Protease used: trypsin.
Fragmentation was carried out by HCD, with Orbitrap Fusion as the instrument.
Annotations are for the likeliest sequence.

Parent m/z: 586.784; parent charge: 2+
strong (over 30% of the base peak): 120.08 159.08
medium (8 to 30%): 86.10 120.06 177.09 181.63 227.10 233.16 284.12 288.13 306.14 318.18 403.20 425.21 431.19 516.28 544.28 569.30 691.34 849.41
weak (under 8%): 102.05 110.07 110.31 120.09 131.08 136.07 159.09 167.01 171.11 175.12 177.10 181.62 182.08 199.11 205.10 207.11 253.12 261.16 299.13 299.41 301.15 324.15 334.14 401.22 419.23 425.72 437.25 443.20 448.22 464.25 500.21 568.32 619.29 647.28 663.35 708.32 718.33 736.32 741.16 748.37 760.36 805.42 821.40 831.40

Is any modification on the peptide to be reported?
Nope.

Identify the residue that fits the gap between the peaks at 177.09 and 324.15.
gap=147.06; residue=phenylalanine (F); residue mass=147.07

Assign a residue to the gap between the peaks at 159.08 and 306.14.
Difference 147.06, in line with phenylalanine (F) (residue mass 147.07).

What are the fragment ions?
  120.06 y1 +T
  177.09 y2 +G
  324.15 y3 +F
  159.08 b2 +AS
  306.14 b3 +F
  403.20 b4 +P
  736.32 b7 +EGF
  849.41 b8 +L
  102.05 y1-18
  419.23 y4-18
  288.13 b3-18
  718.33 b7-18
  831.40 b8-18
  131.08 a2
  177.10 int GF-28
  199.11 int PE-28
  205.10 int GF
  227.10 int PE
  233.16 int FL-28
  261.16 int FL
  284.12 int PEG
  318.18 int GFL
  334.14 int EGF
  431.19 int FPEG
  544.28 int PEGFL
  691.34 int PEGFLF
  86.10 Imm-L/I
  120.08 Imm-F

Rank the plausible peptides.
ASFPEGFLFGT (confident)

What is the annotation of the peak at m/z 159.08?
At m/z 159.08 the ion is b2, which denotes the first 2 residues (AS), charge 1+.

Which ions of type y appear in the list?
y1, y2 and y3.

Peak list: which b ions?
b2, b3, b4, b7 and b8.